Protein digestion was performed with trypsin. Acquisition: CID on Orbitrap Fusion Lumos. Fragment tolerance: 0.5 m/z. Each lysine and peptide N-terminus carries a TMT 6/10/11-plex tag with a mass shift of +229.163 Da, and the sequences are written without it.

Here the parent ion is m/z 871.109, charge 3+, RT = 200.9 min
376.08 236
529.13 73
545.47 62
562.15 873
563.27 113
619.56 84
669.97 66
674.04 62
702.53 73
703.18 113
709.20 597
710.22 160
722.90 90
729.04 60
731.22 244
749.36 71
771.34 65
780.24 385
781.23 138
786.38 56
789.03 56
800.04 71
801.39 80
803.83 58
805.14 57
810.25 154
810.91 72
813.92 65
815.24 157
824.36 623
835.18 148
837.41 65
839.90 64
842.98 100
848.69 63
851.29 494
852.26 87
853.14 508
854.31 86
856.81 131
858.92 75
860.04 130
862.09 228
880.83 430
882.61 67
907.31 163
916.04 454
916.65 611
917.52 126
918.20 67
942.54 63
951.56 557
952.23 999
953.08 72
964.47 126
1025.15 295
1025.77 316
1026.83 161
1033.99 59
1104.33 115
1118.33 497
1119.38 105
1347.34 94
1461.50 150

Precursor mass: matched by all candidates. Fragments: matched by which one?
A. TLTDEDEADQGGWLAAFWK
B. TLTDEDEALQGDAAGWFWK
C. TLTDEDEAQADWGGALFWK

A fits best. Matched b and y ion counts: 13 for A, 9 for B and 8 for C.

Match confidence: 99%
Assigned peaks:
  952.23 b16^2
  562.15 y2
  824.36 b13^2
  916.65 b15^2
  709.20 y3
  1118.33 b18^2
  851.29 y5
  880.83 b14^2
  780.24 y4
  1025.77 b17^2
  731.22 b12^2
  376.08 y1
  907.31 b15-H2O^2
  710.22 y3 iso1
  815.24 b13-H2O^2
  1461.50 b12
  781.23 y4 iso1
  964.47 y6
  1104.33 b8
  703.18 b11^2
  563.27 y2 iso1
  1347.34 b10
  852.26 y5 iso1
  771.34 b5-H2O
  674.04 b10^2
  1033.99 y16^2